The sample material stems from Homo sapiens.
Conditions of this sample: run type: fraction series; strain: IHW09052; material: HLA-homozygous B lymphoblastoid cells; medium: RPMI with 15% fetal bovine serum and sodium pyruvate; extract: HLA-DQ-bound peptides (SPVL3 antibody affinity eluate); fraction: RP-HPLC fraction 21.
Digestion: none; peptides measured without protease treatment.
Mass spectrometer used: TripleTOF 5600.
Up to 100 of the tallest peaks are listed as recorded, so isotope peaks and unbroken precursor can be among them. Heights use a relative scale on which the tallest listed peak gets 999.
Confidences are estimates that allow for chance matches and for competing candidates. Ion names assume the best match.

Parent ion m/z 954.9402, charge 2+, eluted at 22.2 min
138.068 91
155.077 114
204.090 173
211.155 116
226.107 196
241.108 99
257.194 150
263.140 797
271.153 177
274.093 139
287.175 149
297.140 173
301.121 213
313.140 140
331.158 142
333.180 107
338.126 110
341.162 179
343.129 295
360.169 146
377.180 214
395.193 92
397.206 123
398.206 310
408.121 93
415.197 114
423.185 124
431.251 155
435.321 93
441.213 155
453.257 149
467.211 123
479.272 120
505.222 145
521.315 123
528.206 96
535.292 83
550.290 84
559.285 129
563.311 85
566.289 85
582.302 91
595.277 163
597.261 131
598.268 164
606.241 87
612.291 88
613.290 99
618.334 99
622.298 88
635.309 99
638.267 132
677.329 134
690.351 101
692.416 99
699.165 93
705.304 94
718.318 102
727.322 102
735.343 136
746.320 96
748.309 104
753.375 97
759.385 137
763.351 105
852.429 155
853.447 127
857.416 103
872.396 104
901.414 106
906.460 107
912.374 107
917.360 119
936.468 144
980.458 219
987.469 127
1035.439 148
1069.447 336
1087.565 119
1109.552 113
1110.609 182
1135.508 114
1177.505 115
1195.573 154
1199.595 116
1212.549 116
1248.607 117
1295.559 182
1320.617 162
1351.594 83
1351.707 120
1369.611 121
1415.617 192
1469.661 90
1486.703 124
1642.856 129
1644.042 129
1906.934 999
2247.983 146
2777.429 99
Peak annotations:
- 263.140: y2
- 377.180: y3
- 398.206: b4
- 566.289: b6
- 677.329: b7-NH3
- 852.429: b9
- 912.374: y8-NH3
- 1195.573: b12
- 1369.611: b14
Assignment: VPSNPAQSAQSQSSYNPF
Conf.: 0.90
Runners-up: none
Modifications: none
Theoretical neutral mass: 1907.8650 Da
Mass error: +0.5 ppm
Bonds covered: 7 of 17
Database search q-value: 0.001
Precursor neutral mass: 1907.866 Da